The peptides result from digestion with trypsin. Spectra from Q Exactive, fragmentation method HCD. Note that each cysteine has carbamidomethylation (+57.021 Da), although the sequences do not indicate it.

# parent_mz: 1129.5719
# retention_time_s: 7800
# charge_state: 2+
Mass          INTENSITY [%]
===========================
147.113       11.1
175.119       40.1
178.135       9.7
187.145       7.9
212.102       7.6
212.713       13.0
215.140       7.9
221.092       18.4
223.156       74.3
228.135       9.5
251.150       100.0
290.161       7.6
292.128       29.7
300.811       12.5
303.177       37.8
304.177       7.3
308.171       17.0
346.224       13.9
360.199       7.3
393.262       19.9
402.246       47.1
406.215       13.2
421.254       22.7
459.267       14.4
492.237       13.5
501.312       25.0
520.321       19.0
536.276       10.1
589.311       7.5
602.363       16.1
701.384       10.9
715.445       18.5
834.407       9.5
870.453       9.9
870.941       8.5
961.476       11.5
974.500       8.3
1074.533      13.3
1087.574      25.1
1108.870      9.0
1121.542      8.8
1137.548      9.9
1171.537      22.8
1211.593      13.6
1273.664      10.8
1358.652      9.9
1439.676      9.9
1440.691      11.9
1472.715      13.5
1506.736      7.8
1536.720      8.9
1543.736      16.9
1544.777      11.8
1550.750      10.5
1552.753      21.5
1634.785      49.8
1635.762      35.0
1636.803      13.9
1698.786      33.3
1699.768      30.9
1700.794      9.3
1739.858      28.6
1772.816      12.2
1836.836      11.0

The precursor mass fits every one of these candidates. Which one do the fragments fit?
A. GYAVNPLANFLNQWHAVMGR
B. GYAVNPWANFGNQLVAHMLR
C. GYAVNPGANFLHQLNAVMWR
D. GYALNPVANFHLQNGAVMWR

D
The matched b and y ions number 7 for A, 3 for B, 5 for C and 13 for D.

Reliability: confident, 99%
Peak identities:
m/z 175.119: y(1)
m/z 221.092: b(2)
m/z 292.128: b(3)
m/z 492.237: y(3)
m/z 834.407: b(16) 2+
m/z 870.453: y(15) 2+
m/z 961.476: y(8)
m/z 1074.533: y(9)
m/z 1211.593: y(10)
m/z 1358.652: y(11)
m/z 1472.715: y(12)
m/z 1543.736: y(13)
m/z 1739.858: y(15)